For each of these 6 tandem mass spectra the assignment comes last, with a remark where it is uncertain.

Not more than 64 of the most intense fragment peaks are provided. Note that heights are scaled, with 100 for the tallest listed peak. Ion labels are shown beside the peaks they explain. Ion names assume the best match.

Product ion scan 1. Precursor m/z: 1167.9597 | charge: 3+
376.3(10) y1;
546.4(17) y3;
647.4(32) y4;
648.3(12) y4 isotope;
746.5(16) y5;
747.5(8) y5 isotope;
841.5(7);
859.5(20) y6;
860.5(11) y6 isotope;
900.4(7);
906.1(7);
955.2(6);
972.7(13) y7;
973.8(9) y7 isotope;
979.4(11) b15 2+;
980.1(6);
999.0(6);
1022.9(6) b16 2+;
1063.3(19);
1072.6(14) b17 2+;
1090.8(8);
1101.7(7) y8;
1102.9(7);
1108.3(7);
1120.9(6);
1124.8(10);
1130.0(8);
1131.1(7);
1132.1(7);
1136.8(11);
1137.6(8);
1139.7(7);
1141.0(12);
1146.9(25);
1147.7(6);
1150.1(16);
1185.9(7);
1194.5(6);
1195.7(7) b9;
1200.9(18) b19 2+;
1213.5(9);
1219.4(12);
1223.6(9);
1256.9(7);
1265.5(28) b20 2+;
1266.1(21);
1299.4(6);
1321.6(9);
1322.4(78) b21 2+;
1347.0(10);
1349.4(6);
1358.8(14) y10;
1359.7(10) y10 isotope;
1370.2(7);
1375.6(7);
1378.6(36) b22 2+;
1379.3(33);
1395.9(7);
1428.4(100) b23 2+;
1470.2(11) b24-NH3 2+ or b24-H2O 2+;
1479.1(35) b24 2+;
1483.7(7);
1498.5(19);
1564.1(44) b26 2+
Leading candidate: (tmt)-Q(deam)FAPIHAEAPEFIEM(ox)SVEQEILVTGIK(tmt)
Chance of being right: 95%
Precursor mass error: +1.5 ppm; Intensity explained: 60%

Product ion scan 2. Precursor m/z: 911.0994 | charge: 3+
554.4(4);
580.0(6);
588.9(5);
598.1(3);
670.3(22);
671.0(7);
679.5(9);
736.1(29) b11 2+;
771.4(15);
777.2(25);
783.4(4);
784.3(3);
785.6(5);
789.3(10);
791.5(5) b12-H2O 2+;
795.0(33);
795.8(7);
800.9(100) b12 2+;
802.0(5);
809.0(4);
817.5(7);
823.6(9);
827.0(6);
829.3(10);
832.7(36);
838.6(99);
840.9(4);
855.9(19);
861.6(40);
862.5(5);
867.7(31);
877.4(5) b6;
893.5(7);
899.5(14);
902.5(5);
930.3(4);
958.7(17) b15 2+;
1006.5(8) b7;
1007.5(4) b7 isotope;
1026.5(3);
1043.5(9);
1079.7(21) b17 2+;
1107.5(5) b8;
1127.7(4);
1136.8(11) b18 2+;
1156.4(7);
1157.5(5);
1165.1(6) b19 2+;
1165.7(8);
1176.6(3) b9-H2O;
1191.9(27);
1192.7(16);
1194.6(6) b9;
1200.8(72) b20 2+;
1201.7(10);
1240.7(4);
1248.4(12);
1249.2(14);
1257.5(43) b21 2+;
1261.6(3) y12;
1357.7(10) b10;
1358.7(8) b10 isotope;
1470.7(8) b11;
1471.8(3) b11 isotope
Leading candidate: (tmt)-LSDFGQETSYIEDNSNQNGAISL
Chance of being right: 90%
Precursor mass error: -2.2 ppm; Intensity explained: 39%; Source protein: Phenylalanine-4-hydroxylase (Pah, P04176)

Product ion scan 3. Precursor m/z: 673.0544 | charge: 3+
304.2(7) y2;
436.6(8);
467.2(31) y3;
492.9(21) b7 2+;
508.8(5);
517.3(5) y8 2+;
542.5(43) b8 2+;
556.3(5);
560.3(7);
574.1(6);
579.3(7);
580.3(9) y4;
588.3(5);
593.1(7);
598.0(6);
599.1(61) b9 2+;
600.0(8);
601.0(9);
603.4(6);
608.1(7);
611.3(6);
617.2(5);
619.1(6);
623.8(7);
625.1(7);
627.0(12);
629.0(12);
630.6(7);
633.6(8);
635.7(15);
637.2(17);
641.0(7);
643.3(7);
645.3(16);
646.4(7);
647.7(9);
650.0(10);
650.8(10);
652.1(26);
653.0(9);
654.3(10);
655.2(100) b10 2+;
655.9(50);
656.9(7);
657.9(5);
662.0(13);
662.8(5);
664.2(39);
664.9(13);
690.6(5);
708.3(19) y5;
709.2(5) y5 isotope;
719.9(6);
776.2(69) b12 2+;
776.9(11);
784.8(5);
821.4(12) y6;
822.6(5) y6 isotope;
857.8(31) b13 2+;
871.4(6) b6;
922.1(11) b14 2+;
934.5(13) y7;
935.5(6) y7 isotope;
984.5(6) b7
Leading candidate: (tmt)-VDLQDALVILQLYER
Chance of being right: 90%
Precursor mass error: -2.2 ppm; Intensity explained: 50%; Source protein: Plastin-3 (Pls3, Q63598)

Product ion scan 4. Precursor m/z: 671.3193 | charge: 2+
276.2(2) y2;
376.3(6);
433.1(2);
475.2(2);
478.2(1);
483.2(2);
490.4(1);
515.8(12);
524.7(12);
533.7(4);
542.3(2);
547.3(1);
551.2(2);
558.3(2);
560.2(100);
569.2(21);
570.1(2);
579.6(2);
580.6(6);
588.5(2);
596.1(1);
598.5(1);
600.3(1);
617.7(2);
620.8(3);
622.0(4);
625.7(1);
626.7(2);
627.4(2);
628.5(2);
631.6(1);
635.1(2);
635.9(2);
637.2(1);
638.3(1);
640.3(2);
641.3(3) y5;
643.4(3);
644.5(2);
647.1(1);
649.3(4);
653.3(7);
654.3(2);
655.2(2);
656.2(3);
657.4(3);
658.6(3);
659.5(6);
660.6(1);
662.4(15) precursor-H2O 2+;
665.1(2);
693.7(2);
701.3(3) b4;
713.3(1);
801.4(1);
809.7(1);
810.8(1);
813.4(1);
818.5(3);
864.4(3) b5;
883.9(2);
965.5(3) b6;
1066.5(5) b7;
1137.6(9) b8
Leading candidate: (tmt)-C(cam)PDVYTTAW
Chance of being right: 75%

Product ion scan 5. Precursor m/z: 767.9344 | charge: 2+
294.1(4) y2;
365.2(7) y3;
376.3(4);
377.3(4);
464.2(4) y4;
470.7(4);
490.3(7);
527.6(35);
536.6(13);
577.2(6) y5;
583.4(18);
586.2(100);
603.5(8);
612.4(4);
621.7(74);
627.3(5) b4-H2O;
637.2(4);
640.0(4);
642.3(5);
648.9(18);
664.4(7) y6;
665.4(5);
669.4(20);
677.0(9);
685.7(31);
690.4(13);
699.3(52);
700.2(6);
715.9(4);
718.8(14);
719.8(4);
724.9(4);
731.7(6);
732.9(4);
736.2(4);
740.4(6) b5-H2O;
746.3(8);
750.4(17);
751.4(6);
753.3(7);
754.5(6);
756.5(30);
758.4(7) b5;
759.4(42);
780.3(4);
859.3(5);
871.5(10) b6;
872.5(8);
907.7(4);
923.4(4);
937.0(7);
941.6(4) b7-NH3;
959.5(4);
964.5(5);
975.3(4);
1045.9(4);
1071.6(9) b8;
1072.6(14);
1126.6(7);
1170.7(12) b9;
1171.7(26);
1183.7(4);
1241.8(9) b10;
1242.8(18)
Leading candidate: (tmt)-ASEQILSLVAQF
Chance of being right: 85%
Precursor mass error: -4.1 ppm; Intensity explained: 11%; Source protein: Malonyl-CoA decarboxylase, mitochondrial (Mlycd, Q920F5)

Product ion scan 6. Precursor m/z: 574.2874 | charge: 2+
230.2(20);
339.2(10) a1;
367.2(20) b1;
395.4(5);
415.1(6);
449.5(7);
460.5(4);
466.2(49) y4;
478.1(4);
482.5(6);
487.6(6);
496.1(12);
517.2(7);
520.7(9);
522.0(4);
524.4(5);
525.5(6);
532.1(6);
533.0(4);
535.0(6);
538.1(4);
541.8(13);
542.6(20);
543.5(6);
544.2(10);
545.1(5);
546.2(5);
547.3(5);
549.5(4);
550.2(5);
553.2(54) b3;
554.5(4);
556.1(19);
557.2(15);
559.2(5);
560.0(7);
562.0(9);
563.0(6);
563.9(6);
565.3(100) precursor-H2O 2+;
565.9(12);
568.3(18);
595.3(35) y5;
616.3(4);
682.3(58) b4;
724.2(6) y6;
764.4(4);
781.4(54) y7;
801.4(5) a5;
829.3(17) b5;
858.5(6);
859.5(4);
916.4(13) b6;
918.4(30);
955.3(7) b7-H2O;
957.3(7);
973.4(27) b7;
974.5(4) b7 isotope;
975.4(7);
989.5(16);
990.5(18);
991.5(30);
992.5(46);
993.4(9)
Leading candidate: (tmt)-HGEEFSGR
Chance of being right: 99%
Precursor mass error: -1.6 ppm; Intensity explained: 49%; Source protein: Cytochrome P450 2C13, male-specific (Cyp2c13, P20814)

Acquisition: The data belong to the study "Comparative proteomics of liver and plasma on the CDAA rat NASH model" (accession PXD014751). Derived from Rattus norvegicus. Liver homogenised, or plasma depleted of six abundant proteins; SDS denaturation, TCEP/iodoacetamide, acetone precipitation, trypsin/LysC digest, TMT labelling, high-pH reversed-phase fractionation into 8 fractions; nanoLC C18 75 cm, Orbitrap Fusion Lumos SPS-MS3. Experimental condition: strain: Han Wistar (RjHan:WI); time: 12 weeks on diet; diet: CDAA and CSAA animals mixed in one TMT plex. Enzymatic digestion was performed using trypsin. Acquisition details: instrument Orbitrap Fusion Lumos, fragmentation CID. The fragment scans are low resolution (about ±0.5 m/z).